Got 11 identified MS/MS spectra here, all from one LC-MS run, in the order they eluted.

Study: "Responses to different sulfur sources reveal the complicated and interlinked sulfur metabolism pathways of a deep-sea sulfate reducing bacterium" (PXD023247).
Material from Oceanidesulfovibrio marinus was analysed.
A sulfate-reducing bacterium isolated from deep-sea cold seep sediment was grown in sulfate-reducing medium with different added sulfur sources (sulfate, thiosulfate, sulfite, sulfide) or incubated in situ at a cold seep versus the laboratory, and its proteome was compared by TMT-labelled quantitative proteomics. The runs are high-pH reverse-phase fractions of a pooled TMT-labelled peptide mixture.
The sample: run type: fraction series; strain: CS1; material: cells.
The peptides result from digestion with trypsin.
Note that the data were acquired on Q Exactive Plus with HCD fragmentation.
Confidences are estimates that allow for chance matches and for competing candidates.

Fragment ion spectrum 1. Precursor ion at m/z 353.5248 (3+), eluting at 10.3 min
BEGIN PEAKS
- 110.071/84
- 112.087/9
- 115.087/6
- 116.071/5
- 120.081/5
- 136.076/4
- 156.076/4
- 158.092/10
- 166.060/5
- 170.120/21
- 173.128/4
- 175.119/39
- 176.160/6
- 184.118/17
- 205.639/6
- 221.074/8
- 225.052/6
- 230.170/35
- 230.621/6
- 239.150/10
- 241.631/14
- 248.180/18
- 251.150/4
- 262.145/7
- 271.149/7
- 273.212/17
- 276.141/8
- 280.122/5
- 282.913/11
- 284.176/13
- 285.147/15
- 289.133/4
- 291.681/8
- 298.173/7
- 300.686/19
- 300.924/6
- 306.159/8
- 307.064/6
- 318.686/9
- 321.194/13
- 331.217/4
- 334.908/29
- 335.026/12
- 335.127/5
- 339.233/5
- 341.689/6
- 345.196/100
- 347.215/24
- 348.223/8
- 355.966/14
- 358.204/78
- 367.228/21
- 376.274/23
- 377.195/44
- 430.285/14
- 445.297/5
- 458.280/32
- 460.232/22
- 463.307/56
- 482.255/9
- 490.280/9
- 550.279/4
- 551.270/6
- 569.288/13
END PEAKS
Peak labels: 110.071 -> imm. H, 112.087 -> imm. R-NH3, 158.092 -> y1-NH3, 175.119 -> y1, 184.118 -> b1 2+, 230.170 -> intact tag, 241.631 -> b2 2+, 276.141 -> b3-H2O 2+, 285.147 -> b3 2+, 289.133 -> y2-NH3, 306.159 -> y2, 339.233 -> a1, 341.689 -> b4 2+, 367.228 -> b1, 377.195 -> y3, 482.255 -> b2, 490.280 -> y4, 569.288 -> b3
Proposed sequence: [TMT6plex]-HDSIAMR, near certain, 99%
Modifications: a TMT 6/10/11-plex tag on the N-terminus; Error: -1.5 ppm; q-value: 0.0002

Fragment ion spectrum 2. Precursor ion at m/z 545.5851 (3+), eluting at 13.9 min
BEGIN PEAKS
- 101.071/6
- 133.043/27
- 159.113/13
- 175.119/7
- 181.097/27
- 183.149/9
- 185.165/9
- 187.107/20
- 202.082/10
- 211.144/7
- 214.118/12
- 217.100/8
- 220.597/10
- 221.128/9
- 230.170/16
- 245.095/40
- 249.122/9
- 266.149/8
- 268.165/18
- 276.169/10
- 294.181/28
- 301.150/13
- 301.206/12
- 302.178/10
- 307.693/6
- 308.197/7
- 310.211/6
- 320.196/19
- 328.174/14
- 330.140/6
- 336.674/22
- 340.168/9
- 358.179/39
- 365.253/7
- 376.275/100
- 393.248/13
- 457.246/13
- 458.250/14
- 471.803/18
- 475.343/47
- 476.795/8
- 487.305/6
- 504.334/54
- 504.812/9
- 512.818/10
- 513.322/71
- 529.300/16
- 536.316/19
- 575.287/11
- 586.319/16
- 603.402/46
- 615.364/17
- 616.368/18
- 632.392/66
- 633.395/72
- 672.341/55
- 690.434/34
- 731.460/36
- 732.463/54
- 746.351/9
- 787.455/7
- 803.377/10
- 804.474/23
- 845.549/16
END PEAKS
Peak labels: 101.071 -> imm. Q, 133.043 -> imm. C(cam), 175.119 -> y1, 230.170 -> intact tag, 301.206 -> b1, 336.674 -> y7 2+, 529.300 -> b3, 575.287 -> y6, 586.319 -> b4, 672.341 -> y7, 746.351 -> b5, 803.377 -> b6
Proposed sequence: [TMT6plex]-APMGC[Carbamidomethyl]GC[Carbamidomethyl]PGSQAGR, very likely, 90%
Modifications: a TMT 6/10/11-plex tag on the N-terminus, carbamidomethylation on C5 and carbamidomethylation on C7; Error: +0.5 ppm; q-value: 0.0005

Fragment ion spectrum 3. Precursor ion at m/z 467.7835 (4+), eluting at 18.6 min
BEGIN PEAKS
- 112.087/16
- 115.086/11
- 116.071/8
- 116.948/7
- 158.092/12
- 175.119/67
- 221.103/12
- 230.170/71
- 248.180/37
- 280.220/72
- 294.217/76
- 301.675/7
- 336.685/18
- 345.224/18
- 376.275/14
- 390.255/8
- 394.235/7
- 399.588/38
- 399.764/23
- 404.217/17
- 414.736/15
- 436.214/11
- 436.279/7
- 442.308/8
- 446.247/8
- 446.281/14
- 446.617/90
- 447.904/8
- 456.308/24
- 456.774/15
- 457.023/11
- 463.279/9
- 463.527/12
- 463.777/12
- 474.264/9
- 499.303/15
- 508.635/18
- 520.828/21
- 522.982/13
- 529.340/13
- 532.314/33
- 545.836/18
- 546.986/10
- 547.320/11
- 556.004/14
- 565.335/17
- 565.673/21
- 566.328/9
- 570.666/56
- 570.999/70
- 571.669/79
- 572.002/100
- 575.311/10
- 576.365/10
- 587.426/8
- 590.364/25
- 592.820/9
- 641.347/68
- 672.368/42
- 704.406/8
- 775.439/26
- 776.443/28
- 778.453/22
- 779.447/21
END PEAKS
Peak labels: 112.087 -> imm. R-NH3, 158.092 -> y1-NH3, 175.119 -> y1, 230.170 -> intact tag, 294.217 -> b1 2+, 336.685 -> y6 2+, 345.224 -> y3, 399.588 -> b6 3+, 399.764 -> b3 2+, 414.736 -> y7 2+, 456.308 -> b4 2+, 463.279 -> parent-H2O 4+, 463.527 -> parent-NH3 4+, 463.777 -> parent-NH3 4+ iso1, 474.264 -> y4, 508.635 -> b9 3+, 520.828 -> b5 2+, 532.314 -> b10 3+, 565.335 -> b11 3+, 565.673 -> b11 3+ iso1, 575.311 -> y5, 587.426 -> b1, 590.364 -> b6-NH3 2+, 592.820 -> y10 2+, 641.347 -> y11 2+, 672.368 -> y6
Proposed sequence: [TMT6plex]-K[TMT6plex]PNLERPTEAVR, near certain, 99%
Modifications: a TMT 6/10/11-plex tag on the N-terminus and a TMT 6/10/11-plex tag on K1; Error: +0.2 ppm; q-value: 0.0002; Species: Oceanidesulfovibrio marinus

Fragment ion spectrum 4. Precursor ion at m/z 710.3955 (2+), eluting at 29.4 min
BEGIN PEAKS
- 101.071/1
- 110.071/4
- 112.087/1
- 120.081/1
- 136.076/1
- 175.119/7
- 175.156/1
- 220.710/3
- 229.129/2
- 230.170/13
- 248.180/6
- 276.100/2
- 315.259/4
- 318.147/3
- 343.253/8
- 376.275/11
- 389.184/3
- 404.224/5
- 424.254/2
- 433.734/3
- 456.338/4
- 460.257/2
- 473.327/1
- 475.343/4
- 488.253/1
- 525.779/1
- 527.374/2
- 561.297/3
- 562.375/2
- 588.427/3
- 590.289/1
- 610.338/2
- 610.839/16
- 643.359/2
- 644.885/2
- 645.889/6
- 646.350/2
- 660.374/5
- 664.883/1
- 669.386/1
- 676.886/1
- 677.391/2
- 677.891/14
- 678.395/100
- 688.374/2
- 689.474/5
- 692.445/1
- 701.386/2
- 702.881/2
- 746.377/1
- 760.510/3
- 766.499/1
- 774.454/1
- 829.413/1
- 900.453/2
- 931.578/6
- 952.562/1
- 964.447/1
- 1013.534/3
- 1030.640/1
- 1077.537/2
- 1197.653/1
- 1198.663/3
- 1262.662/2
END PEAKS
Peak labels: 112.087 -> imm. R-NH3, 175.119 -> y1, 229.129 -> y2-NH3, 230.170 -> intact tag, 315.259 -> a1, 343.253 -> b1, 404.224 -> y4, 456.338 -> b2, 527.374 -> b3, 590.289 -> y6, 678.395 -> parent-CH4SO 2+, 701.386 -> parent-H2O 2+, 746.377 -> y8, 766.499 -> b6-CH4SO, 829.413 -> y9-CH4SO, 900.453 -> y10-CH4SO, 952.562 -> b8-CH4SO, 964.447 -> y10, 1013.534 -> y11-CH4SO, 1077.537 -> y11
Proposed sequence: [TMT6plex]-LLAM[Oxidation]GVGESAAR, very likely, 90%
Modifications: a TMT 6/10/11-plex tag on the N-terminus and oxidation on M4; Error: +0.7 ppm; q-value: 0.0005

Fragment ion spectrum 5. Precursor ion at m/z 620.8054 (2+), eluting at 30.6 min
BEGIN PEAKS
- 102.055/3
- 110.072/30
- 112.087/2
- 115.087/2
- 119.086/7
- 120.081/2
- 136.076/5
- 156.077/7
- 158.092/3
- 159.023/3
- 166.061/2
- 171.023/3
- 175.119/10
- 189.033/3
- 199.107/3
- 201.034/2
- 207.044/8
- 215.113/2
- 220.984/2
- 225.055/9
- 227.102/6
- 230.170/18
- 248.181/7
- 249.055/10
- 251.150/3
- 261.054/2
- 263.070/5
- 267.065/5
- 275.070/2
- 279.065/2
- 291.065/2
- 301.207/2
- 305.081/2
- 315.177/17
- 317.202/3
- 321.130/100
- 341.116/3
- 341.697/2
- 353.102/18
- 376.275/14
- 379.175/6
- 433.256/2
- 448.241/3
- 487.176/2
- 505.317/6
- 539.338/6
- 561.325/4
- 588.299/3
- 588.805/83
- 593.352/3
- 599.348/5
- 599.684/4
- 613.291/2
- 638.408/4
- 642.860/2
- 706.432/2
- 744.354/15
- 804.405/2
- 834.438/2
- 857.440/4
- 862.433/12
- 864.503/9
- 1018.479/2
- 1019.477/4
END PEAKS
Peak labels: 112.087 -> imm. R-NH3, 158.092 -> y1-NH3, 175.119 -> y1, 215.113 -> y2-NH3, 230.170 -> intact tag, 315.177 -> y3-CH4SO, 317.202 -> b1, 379.175 -> y3, 448.241 -> b2, 561.325 -> b3, 588.805 -> parent-CH4SO 2+, 834.438 -> a5, 862.433 -> b5
Proposed sequence: [TMT6plex]-SMIWDM[Oxidation]GR, very likely, 90%
Modifications: a TMT 6/10/11-plex tag on the N-terminus and oxidation on M6; Error: +1.6 ppm; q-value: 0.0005

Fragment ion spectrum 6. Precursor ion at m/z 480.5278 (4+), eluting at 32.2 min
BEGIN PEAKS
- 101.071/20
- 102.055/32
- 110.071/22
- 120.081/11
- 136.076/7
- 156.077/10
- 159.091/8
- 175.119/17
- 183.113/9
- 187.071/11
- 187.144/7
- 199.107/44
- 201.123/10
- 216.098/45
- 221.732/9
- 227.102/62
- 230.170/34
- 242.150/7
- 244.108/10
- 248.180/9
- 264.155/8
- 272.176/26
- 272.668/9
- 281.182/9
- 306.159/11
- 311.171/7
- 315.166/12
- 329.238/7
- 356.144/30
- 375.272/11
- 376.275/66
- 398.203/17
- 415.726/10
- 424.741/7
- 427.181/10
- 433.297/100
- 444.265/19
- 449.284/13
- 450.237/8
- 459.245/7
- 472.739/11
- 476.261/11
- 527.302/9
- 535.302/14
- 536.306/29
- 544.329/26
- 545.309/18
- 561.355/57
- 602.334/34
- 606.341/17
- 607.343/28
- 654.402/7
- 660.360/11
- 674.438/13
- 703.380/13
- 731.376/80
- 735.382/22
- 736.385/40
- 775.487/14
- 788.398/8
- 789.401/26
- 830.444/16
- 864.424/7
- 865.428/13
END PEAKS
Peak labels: 101.071 -> imm. Q, 102.055 -> imm. E, 230.170 -> intact tag, 272.668 -> y3-NH3 2+, 281.182 -> y3 2+, 315.166 -> VSQ internal, 329.238 -> b1, 376.275 -> y1, 433.297 -> y2, 444.265 -> b2, 527.302 -> b3-H2O, 544.329 -> y3-NH3, 545.309 -> b3, 561.355 -> y3, 602.334 -> b4, 674.438 -> y4, 703.380 -> a5, 731.376 -> b5, 775.487 -> y5, 830.444 -> b6
Proposed sequence: [TMT6plex]-VDTGEVSQVTIQGK[TMT6plex], near certain, 99%
Modifications: a TMT 6/10/11-plex tag on the N-terminus and a TMT 6/10/11-plex tag on K14; Error: +2.3 ppm; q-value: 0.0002; Species: Oceanidesulfovibrio marinus

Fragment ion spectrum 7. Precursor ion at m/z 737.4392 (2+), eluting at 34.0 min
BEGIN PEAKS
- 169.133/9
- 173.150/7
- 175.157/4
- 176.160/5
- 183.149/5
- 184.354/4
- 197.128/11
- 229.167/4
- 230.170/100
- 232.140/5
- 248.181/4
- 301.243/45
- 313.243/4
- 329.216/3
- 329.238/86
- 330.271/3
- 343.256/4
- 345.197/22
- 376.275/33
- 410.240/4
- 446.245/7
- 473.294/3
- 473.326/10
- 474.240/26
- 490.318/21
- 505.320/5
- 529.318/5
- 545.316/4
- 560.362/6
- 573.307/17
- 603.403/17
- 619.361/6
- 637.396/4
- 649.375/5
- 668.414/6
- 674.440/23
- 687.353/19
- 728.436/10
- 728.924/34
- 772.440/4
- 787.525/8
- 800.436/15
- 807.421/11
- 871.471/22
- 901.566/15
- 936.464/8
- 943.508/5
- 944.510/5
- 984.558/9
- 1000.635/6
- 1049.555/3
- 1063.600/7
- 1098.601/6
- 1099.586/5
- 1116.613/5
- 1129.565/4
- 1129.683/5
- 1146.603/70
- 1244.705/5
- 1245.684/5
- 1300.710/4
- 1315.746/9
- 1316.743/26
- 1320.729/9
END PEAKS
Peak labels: 230.170 -> intact tag, 345.197 -> b1, 376.275 -> y1, 446.245 -> a2, 473.294 -> y2-NH3, 474.240 -> b2, 490.318 -> y2, 545.316 -> a3, 573.307 -> b3, 603.403 -> y3, 674.440 -> y4, 687.353 -> b4, 728.436 -> parent-H2O 2+, 728.924 -> parent-NH3 2+, 772.440 -> a5, 787.525 -> y5, 800.436 -> b5, 871.471 -> b6, 901.566 -> y6, 984.558 -> b7, 1000.635 -> y7, 1098.601 -> b8, 1129.683 -> y8
Proposed sequence: [TMT6plex]-DEVNLALNK[TMT6plex], near certain, 99%
Modifications: a TMT 6/10/11-plex tag on the N-terminus and a TMT 6/10/11-plex tag on K9; Error: +2.3 ppm; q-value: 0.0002; Species: Oceanidesulfovibrio marinus
Likely interfering peptide: [TMT6plex]-VPLEGMNEK[TMT6plex] (2+, m/z 737.92): 505.320 -> y2, 619.361 -> y3, 668.414 -> b4, 807.421 -> y5, 936.464 -> y6, 1049.555 -> y7, 1146.603 -> y8

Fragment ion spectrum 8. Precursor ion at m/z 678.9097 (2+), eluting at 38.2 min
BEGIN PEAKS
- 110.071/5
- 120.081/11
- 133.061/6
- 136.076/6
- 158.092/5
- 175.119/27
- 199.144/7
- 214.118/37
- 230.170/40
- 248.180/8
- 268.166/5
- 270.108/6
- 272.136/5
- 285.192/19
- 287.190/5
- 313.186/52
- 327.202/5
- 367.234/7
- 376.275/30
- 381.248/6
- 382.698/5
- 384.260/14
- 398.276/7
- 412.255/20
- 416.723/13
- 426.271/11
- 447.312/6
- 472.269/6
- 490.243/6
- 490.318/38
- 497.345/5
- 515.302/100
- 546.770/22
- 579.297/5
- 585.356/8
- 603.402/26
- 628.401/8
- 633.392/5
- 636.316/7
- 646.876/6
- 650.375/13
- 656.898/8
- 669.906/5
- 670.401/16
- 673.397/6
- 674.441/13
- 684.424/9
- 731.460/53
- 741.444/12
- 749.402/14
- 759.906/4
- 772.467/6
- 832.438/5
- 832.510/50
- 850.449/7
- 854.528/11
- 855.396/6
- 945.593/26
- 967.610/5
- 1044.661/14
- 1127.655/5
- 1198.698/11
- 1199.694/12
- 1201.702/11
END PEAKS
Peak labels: 158.092 -> y1-NH3, 175.119 -> y1, 230.170 -> intact tag, 272.136 -> y2-NH3, 287.190 -> b1, 472.269 -> b3, 585.356 -> b4, 669.906 -> parent-H2O 2+, 670.401 -> parent-NH3 2+, 673.397 -> y6, 684.424 -> b5, 741.444 -> b6, 772.467 -> y7, 854.528 -> b7, 967.610 -> b8
Proposed sequence: [TMT6plex]-GGQLVGILTNR, very likely, 90%
Modifications: a TMT 6/10/11-plex tag on the N-terminus; Error: -2.9 ppm; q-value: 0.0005; Species: Oceanidesulfovibrio marinus

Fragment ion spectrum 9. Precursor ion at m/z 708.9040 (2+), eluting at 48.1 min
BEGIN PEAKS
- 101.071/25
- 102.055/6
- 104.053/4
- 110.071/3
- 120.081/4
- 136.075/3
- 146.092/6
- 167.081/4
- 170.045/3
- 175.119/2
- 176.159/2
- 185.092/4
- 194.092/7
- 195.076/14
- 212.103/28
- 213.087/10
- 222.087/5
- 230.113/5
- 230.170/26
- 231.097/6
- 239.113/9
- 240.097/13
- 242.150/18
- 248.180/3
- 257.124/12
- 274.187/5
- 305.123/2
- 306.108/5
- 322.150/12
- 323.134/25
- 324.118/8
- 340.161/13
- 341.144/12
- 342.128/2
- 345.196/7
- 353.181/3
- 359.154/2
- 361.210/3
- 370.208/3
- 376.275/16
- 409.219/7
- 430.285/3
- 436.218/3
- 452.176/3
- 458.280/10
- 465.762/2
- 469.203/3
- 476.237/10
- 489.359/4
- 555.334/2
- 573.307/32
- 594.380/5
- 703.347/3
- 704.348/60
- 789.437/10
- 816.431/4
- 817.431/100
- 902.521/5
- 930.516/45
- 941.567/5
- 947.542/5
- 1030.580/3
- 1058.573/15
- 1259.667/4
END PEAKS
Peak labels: 104.053 -> imm. M, 120.081 -> imm. F, 230.170 -> intact tag, 361.210 -> b1, 376.275 -> y1, 476.237 -> b2, 489.359 -> y2, 941.567 -> y6
Proposed sequence: [TMT6plex]-MDGFTFIK[TMT6plex], very likely, 90%
Modifications: a TMT 6/10/11-plex tag on the N-terminus and a TMT 6/10/11-plex tag on K8; Error: +3.2 ppm; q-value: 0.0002; Species: Oceanidesulfovibrio marinus

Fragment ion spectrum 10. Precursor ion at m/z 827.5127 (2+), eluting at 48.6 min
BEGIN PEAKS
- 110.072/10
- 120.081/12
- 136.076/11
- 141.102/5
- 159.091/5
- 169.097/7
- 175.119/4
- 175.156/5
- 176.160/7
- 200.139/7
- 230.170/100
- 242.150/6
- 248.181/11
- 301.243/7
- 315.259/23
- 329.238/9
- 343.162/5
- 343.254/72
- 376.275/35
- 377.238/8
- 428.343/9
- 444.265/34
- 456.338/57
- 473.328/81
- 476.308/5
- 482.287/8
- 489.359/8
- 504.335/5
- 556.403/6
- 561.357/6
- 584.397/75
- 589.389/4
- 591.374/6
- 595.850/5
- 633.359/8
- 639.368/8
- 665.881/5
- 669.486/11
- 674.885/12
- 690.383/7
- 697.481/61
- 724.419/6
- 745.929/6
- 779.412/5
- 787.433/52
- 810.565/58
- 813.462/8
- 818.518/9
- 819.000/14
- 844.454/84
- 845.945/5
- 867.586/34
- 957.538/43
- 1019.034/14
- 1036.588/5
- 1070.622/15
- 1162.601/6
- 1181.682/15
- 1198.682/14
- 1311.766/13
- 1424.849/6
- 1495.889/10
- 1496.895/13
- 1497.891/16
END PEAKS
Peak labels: 230.170 -> intact tag, 242.150 -> IQ internal, 315.259 -> a1, 343.254 -> b1, 376.275 -> y1, 428.343 -> a2, 456.338 -> b2, 473.328 -> y2, 556.403 -> a3, 584.397 -> b3, 633.359 -> y3, 669.486 -> a4, 690.383 -> y4, 697.481 -> b4, 787.433 -> y5, 810.565 -> b5, 819.000 -> parent-NH3 2+, 844.454 -> y6, 867.586 -> b6, 957.538 -> y7, 1070.622 -> y8, 1181.682 -> b9, 1198.682 -> y9, 1311.766 -> y10
Proposed sequence: [TMT6plex]-LIQILGPGC[Carbamidomethyl]PK[TMT6plex], near certain, 99%
Modifications: a TMT 6/10/11-plex tag on the N-terminus, carbamidomethylation on C9 and a TMT 6/10/11-plex tag on K11; Error: +3.3 ppm; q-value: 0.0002; Species: Oceanidesulfovibrio marinus

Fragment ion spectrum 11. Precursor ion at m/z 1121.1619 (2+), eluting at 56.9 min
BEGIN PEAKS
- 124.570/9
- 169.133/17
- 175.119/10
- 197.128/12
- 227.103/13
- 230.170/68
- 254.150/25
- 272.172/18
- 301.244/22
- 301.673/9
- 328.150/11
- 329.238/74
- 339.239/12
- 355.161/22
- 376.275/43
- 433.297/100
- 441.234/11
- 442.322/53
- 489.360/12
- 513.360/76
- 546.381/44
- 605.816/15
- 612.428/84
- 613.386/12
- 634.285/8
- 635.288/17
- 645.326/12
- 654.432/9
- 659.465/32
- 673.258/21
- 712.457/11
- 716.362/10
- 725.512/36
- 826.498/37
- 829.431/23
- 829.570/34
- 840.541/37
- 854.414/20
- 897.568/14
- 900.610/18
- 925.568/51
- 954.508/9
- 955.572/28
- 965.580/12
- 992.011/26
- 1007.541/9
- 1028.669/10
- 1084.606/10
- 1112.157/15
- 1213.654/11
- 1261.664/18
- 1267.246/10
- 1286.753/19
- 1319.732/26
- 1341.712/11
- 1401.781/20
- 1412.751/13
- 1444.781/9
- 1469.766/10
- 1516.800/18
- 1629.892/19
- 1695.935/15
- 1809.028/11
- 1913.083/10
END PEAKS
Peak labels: 230.170 -> intact tag, 301.244 -> a1, 329.238 -> b1, 376.275 -> y1, 433.297 -> y2, 442.322 -> b2, 513.360 -> b3, 546.381 -> y3, 612.428 -> b4, 659.465 -> y4, 725.512 -> b5, 829.570 -> y6, 840.541 -> b6, 900.610 -> y7, 955.572 -> b7, 1028.669 -> y8, 1084.606 -> b8, 1112.157 -> parent-H2O 2+, 1213.654 -> b9, 1286.753 -> y10, 1341.712 -> b10, 1401.781 -> y11, 1412.751 -> b11, 1469.766 -> b12, 1516.800 -> y12, 1629.892 -> y13, 1695.935 -> b14, 1809.028 -> b15, 1913.083 -> y16
Proposed sequence: [TMT6plex]-VLAVIDDEEQAGLLIGK[TMT6plex], near certain, 99%
Modifications: a TMT 6/10/11-plex tag on the N-terminus and a TMT 6/10/11-plex tag on K17; Error: +2.6 ppm; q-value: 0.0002; Species: Oceanidesulfovibrio marinus